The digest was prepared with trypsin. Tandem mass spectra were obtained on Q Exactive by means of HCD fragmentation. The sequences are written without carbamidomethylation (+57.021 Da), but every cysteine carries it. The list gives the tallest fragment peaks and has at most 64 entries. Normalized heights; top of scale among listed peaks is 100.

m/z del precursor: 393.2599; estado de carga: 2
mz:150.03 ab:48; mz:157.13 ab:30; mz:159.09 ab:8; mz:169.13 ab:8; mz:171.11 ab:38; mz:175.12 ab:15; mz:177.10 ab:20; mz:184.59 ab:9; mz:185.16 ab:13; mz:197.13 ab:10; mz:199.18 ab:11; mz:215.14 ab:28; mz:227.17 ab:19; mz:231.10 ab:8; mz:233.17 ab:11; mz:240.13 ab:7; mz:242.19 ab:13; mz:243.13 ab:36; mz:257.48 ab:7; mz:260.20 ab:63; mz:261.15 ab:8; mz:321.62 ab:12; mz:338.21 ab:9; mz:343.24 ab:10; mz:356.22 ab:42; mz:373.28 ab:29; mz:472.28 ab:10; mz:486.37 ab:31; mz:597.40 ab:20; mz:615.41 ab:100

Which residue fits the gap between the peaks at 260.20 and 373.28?
Spacing 113.08 -> leucine or isoleucine (L/I), residue mass 113.08.

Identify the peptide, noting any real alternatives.
GIEIILK
Probability correct: 0.99
Other possibilities: none found

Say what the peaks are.
y2 (260.20), y3 (373.28), y4 (486.37), y5 (615.41), b2 (171.11), y2-H2O (242.19), y5-H2O (597.40), int. II-CO (199.18), int. IE-CO (215.14), int. II (227.17), int. IE (243.13), int. IEI-H2O (338.21), int. IEI (356.22)

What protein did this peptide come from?
Hydrogenase large subunit (mbhL2, O67092), residues 39 to 45.

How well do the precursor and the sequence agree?
Against the calculated m/z of 393.2602, the error is -0.8 ppm.

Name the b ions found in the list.
b2.

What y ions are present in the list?
y2, y3, y4 and y5.